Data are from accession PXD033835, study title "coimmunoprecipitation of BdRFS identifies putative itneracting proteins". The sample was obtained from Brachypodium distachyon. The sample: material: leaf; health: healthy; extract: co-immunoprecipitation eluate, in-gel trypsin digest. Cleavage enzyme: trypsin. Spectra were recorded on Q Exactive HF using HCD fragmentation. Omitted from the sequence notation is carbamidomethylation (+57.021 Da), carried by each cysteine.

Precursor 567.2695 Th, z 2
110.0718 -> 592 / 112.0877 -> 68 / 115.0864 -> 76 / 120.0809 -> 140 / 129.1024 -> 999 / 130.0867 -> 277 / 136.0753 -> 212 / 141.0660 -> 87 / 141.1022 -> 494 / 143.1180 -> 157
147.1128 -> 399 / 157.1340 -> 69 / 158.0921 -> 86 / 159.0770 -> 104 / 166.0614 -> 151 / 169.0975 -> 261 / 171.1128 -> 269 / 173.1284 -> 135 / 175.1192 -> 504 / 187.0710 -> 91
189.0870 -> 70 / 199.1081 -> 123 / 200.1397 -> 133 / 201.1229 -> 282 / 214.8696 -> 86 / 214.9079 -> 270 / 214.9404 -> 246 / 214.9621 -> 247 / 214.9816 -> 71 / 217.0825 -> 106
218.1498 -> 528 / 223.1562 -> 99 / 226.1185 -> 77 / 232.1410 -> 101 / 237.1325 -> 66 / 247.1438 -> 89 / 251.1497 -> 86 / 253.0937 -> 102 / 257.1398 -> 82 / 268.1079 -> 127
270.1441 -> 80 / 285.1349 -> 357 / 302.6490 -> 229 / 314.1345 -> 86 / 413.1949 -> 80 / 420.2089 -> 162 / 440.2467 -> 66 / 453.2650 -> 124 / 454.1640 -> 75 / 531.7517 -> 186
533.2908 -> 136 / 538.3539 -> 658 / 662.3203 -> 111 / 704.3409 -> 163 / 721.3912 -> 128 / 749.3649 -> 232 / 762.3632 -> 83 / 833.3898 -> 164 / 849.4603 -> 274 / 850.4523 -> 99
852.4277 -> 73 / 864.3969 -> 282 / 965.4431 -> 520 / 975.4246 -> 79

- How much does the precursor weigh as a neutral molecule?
  It is 1132.524 Da, since (m/z − 1.00728) × 2 gives that value.

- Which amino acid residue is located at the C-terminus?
  K, that is, lysine.

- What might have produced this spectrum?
  APTDSELSDAK (99%)

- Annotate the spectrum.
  {"129.1024": "y1-H2O", "130.0867": "y1-NH3", "141.1022": "a2", "147.1128": "y1", "169.0975": "b2", "200.1397": "y2-H2O", "201.1229": "y2-NH3", "218.1498": "y2", "270.1441": "b3", "314.1345": "int PTD", "420.2089": "y4", "531.7517": "y10++", "533.2908": "y5", "749.3649": "y7", "864.3969": "y8", "965.4431": "y9"}

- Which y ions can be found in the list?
  y1, y2, y4, y5, y7, y8, y9 and y10.

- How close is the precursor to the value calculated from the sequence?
  The calculated m/z is 567.2697, so the error is -0.3 ppm.

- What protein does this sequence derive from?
  MGS-like domain-containing protein (LOC100832978, A0A2K2CXY7), residues 515 to 525.

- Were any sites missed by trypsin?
  Missed sites: 0.